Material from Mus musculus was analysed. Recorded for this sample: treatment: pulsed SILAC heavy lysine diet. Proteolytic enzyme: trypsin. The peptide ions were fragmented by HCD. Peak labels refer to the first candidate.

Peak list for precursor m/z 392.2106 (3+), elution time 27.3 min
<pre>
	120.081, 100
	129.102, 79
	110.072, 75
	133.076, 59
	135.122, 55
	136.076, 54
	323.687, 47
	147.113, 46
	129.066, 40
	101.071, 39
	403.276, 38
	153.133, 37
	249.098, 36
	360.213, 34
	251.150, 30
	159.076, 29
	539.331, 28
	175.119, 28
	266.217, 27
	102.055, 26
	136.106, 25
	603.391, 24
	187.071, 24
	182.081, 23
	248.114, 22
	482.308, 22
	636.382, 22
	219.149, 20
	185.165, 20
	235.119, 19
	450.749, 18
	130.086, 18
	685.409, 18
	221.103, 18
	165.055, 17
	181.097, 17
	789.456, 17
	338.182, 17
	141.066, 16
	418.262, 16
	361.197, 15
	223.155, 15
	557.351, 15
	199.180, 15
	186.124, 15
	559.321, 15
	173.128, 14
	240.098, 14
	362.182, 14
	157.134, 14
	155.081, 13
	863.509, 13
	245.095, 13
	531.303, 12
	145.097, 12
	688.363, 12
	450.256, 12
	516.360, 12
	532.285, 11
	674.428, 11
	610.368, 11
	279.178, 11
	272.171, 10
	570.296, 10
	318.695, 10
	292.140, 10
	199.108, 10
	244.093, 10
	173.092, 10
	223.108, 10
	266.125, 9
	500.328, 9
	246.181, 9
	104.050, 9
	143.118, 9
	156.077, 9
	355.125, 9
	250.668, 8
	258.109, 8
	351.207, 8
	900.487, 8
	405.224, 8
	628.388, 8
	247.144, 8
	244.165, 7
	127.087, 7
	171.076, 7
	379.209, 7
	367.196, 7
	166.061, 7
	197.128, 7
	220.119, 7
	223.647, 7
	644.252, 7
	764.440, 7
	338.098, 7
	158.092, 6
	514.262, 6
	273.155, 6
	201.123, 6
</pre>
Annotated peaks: y_1 at 153.133, y_2 at 266.217, y_3 at 403.276, y_4 at 516.360, y_5 at 603.391, y_6 at 674.428, y_7 at 789.456, b_2 at 129.066, b_3 at 258.109, y_1-H2O at 135.122, y_1-NH3 at 136.106, y_8-NH3 at 900.487, y_8-H2O^2 at 450.256, y_8-NH3^2 at 450.749, b_3-H2O at 240.098, a_2 at 101.071, SIH internal at 338.182, Imm-E at 102.055, Imm-H at 110.072
Putative IDs:
1. AGEQDASIHLK(+6), 99%
Modified residues: a heavy SILAC label on K11
Precursor mass error: +1.2 ppm
Matched intensity: 27%
Residues whose order the peaks leave open: A1-G2